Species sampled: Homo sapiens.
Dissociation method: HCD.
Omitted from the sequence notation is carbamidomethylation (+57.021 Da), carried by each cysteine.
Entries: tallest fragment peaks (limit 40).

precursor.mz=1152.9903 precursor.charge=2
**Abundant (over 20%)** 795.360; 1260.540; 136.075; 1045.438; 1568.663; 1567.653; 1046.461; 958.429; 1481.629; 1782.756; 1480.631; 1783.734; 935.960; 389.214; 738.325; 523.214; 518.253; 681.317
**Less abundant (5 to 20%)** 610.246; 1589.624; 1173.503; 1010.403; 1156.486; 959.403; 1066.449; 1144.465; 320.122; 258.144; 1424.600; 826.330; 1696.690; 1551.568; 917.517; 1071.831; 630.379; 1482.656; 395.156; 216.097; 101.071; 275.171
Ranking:
- SSYGQSQSGYSQSYGGYENQK, probability 0.99
Modifications: none | Matched intensity: 58% | Cleavages seen: 12 of 20 | Species: Homo sapiens | Observed mass: 2303.966 Da
Matched peaks: 101.071: imm. Q, 136.075: imm. Y, 216.097: internal QS, 258.144: y_2-NH3, 275.171: y_2, 320.122: b_3-H2O, 389.214: y_3, 395.156: b_4, 518.253: y_4, 523.214: b_5, 610.246: b_6, 681.317: y_5, 795.360: y_7, 958.429: y_8, 1144.465: prec-NH3²⁺, 1156.486: y_10-NH3, 1173.503: y_10, 1260.540: y_11, 1480.631: y_13, 1481.629: y_13 13C, 1782.756: y_16